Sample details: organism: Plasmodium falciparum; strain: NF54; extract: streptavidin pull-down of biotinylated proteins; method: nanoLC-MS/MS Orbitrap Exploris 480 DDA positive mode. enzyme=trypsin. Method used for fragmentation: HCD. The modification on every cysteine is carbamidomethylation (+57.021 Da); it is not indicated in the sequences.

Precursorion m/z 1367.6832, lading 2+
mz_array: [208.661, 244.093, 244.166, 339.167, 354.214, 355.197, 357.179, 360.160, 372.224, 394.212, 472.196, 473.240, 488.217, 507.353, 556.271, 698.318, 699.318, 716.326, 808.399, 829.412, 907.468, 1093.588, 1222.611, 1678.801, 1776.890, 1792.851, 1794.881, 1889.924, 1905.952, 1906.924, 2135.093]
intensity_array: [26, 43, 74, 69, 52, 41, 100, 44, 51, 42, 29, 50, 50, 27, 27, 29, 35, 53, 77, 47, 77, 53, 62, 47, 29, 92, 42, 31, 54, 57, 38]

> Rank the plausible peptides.
ENLMLDIINNENVESVVCYIQPK (prob. 99%)

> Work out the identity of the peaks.
244.093 -> b2, 244.166 -> y2, 339.167 -> b3-H2O, 354.214 -> y3-H2O, 355.197 -> y3-NH3, 357.179 -> b3, 360.160 -> int MLD, 372.224 -> y3, 473.240 -> int LMLD, 488.217 -> b4, 698.318 -> b6-H2O, 716.326 -> b6, 808.399 -> y6, 829.412 -> b7, 907.468 -> y7, 1093.588 -> y9, 1222.611 -> y10, 1678.801 -> y14, 1792.851 -> y15, 1905.952 -> y16